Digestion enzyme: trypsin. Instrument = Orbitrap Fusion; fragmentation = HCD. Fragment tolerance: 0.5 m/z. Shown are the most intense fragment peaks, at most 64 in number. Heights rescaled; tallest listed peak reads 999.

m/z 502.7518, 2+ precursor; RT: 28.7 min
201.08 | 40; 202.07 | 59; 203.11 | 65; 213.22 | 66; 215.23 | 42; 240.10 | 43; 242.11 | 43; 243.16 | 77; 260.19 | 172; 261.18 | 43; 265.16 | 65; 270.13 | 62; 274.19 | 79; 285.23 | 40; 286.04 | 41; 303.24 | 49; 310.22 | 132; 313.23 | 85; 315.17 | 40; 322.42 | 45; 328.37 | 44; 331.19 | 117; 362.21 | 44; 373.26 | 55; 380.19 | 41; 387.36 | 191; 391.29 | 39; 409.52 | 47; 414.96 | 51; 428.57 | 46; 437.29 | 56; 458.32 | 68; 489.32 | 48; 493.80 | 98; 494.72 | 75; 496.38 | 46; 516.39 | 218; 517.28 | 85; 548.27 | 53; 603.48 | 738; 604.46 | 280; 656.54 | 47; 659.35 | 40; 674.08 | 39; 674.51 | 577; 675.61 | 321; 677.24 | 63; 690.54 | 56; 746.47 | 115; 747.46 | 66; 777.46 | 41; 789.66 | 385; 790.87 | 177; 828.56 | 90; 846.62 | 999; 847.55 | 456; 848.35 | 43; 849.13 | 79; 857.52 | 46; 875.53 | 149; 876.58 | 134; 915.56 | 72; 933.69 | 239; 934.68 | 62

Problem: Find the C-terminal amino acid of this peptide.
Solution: Arginine, i.e. R.

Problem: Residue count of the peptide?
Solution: Residues: 10.

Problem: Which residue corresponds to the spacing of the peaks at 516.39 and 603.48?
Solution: The spacing of 87.09 matches serine (S), whose residue mass is 87.03.

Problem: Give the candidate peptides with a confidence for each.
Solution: ASGDASELVR, 99%

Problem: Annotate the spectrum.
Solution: [(303.24, "a4"), (313.23, "b4-H2O"), (331.19, "b4"), (387.36, "y3"), (489.32, "b6"), (493.80, "prec-H2O²⁺"), (516.39, "y4"), (517.28, "y4 iso1"), (603.48, "y5"), (604.46, "y5 iso1"), (656.54, "y6-H2O"), (674.51, "y6"), (675.61, "y6 iso1"), (789.66, "y7"), (828.56, "y8-H2O"), (846.62, "y8"), (847.55, "y8 iso1"), (915.56, "y9-H2O"), (933.69, "y9"), (934.68, "y9 iso1")]

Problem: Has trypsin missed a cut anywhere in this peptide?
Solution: Missed cleavages: none.

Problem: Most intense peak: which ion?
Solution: The peak at m/z 846.62 is assigned to y8, which represents the last 8 residues (GDASELVR), charge 1+.

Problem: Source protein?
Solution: FAD synthetase 1, chloroplastic (RIBF1, Q9FMW8), residues 197 to 206; the same sequence is also encoded elsewhere (other genes: 9).

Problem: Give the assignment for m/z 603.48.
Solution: The m/z 603.48 peak is y5, meaning the last 5 residues (SELVR), charge 1+.